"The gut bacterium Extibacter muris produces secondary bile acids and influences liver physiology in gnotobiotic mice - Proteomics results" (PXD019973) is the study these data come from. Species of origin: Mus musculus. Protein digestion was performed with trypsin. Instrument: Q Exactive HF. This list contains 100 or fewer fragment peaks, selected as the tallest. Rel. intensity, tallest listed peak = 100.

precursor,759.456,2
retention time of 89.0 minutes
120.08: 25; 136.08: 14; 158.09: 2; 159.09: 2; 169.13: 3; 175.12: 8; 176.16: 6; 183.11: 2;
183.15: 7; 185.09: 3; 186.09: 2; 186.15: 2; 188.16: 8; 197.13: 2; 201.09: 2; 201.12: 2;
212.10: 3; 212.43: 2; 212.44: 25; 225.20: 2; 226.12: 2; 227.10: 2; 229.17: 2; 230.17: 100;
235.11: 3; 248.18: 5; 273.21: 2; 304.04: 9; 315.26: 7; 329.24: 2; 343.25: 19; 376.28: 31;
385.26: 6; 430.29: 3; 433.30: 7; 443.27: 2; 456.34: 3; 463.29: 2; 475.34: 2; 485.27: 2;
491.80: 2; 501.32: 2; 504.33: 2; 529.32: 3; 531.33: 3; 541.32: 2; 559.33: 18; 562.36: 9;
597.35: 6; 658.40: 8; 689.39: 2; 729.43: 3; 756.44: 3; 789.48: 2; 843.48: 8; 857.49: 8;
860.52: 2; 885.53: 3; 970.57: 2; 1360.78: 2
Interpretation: [TMT6plex]-LSEVANLWK[TMT6plex]
Confidence in the match: firm, 99%
Mods: a TMT 6/10/11-plex tag on the N-terminus and a TMT 6/10/11-plex tag on K9
Calculated monoisotopic mass: 1516.9019 Da
Bonds covered: 8 of 8
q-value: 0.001
Protein match: Spectrin alpha chain, erythrocytic 1 (Spta1, P08032)
Observed mass: 1516.897 Da
Annotation:
159.09	immonium W
230.17	tag ion
315.26	a1
343.25	b1
376.28	y1
430.29	b2
531.33	a3
541.32	b3-H2O
559.33	b3
562.36	y2
658.40	b4
729.43	b5
789.48	y4
843.48	b6
860.52	y5